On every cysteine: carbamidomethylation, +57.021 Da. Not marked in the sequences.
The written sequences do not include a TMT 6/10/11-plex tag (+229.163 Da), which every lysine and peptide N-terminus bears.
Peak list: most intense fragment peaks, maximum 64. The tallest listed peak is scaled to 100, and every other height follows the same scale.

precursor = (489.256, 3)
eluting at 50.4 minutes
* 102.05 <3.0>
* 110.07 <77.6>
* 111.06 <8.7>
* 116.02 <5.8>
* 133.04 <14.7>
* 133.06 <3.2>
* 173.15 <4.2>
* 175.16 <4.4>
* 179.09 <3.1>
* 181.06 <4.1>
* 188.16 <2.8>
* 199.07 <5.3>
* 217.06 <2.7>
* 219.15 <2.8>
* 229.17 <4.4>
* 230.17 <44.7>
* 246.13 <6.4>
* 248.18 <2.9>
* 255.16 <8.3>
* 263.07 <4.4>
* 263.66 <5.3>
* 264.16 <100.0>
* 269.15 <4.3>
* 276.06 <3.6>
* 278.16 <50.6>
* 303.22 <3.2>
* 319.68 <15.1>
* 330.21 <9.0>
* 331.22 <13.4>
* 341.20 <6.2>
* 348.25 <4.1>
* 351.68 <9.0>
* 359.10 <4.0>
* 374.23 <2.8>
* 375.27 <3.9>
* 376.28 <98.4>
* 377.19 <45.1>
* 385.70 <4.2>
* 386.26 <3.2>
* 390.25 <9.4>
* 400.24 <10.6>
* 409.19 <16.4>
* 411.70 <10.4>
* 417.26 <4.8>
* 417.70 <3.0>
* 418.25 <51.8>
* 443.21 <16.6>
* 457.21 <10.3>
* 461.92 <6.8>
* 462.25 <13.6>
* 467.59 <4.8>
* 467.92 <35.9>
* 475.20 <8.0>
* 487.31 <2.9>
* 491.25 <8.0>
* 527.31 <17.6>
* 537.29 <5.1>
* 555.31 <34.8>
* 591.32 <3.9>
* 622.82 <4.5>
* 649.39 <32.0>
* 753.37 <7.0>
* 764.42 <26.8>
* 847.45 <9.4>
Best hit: TSHM[Oxidation]DCIK, probability 99%
Cleavages seen: 6 of 7; Stretches of unproven order: C6-I7
Matched peaks:
- 110.07: Imm-H
- 133.04: Imm-C(cam)
- 230.17: whole tag
- 263.07: int. M[Oxidation]D
- 269.15: b3-H2O²⁺
- 276.06: int. DC
- 278.16: b3²⁺
- 303.22: a1
- 331.22: b1
- 351.68: b4²⁺
- 376.28: y1
- 390.25: a2
- 400.24: b2-H2O
- 409.19: b5²⁺
- 418.25: b2
- 467.92: precursor-CH4SO³⁺
- 527.31: a3
- 537.29: b3-H2O
- 555.31: b3
- 649.39: y3
- 753.37: b5-CH4SO
- 764.42: y4
- 847.45: y5-CH4SO

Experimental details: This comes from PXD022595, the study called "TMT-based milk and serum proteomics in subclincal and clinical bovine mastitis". The sample analysed here came from Bos taurus. Recorded for this sample: material: serum. Proteins were cut into peptides with trypsin. Acquisition instrument: Q Exactive.